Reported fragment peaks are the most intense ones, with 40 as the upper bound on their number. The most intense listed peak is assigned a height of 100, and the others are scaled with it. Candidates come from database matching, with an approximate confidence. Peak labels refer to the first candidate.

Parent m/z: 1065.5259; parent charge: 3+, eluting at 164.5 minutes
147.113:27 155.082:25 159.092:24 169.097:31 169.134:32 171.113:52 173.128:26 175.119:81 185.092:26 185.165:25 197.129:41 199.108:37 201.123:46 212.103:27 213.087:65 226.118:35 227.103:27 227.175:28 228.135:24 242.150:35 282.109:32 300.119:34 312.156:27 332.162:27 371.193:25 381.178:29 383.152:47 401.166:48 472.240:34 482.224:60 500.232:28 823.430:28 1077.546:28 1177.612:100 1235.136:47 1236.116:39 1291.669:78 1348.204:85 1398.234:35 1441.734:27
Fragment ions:
175.12  y1
823.43  y7
1077.55  y18^2
1177.61  y20^2
1291.67  y22^2
1348.20  y23^2
199.11  b2
401.17  b4
500.23  b5
383.15  b4-H2O
482.22  b5-H2O
171.11  a2
472.24  a5
173.13  int. SL-CO
185.09  int. PD-CO
201.12  int. SL
213.09  int. PD
227.18  int. II
228.14  int. LN
282.11  int. PDS-H2O
300.12  int. PDS
Shortlist:
  TPDSVIIDSLGQEERYELLNVLEFTSAR - 0.90
PTMs: none | Chemical formula: C140H224N36O49 | Monoisotopic mass: 3193.6143 Da | Share of listed intensity explained: 63% | Taxon: Felis catus | Measured neutral mass: 3193.556 Da | Residues whose order the peaks leave open: T1-P2, D3-S4, I7-D8, S9-L10, G11-V21, L22-A27

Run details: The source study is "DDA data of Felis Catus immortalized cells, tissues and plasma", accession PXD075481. Species sampled: Felis catus. Sample conditions: material: brain tissue; health: healthy. The peptides result from digestion with trypsin. Setup: Q Exactive HF, HCD.